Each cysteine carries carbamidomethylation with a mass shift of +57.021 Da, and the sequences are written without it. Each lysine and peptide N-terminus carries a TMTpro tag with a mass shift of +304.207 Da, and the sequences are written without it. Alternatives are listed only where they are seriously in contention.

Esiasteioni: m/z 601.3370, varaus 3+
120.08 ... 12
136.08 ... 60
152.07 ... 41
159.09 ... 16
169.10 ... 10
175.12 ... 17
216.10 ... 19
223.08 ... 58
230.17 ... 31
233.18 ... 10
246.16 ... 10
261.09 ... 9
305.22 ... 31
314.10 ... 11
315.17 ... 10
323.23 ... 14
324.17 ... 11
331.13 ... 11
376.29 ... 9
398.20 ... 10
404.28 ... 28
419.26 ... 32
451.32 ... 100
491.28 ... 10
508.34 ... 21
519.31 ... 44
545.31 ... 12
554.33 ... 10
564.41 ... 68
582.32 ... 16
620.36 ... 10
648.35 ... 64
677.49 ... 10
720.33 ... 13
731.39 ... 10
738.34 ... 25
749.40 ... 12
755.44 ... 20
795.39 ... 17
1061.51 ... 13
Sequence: VDEM[Oxidation]SQDIIK - high, 99%
Theoretical neutral mass: 1800.9788 Da | Error: +5.7 ppm | Explained intensity: 44% | Bonds covered: 7 of 9 | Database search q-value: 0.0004 | Order not shown by the fragments: S5-D7
Fragment matches:
120.08 ... 12 = ?
136.08 ... 60 = ?
152.07 ... 41 = ?
159.09 ... 16 = ?
169.10 ... 10 = ?
175.12 ... 17 = ?
216.10 ... 19 = ?
223.08 ... 58 = ?
230.17 ... 31 = ?
233.18 ... 10 = ?
246.16 ... 10 = ?
261.09 ... 9 = ?
305.22 ... 31 = cleaved tag
314.10 ... 11 = ?
315.17 ... 10 = ?
323.23 ... 14 = ?
324.17 ... 11 = ?
331.13 ... 11 = SQD internal
376.29 ... 9 = a1
398.20 ... 10 = ?
404.28 ... 28 = b1
419.26 ... 32 = ?
451.32 ... 100 = y1
491.28 ... 10 = ?
508.34 ... 21 = ?
519.31 ... 44 = b2
545.31 ... 12 = ?
554.33 ... 10 = ?
564.41 ... 68 = y2
582.32 ... 16 = ?
620.36 ... 10 = a3
648.35 ... 64 = b3
677.49 ... 10 = y3
720.33 ... 13 = ?
731.39 ... 10 = b4-CH4SO
738.34 ... 25 = ?
749.40 ... 12 = ?
755.44 ... 20 = ?
795.39 ... 17 = b4
1061.51 ... 13 = b7-CH4SO

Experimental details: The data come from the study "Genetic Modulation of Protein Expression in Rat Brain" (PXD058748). Species: Rattus norvegicus. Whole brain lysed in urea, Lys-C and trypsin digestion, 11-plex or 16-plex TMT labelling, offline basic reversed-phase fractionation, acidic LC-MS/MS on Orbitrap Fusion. Sample conditions: material: whole brain. The sample was digested using trypsin. Fragmentation was carried out by HCD, with Orbitrap Fusion as the instrument.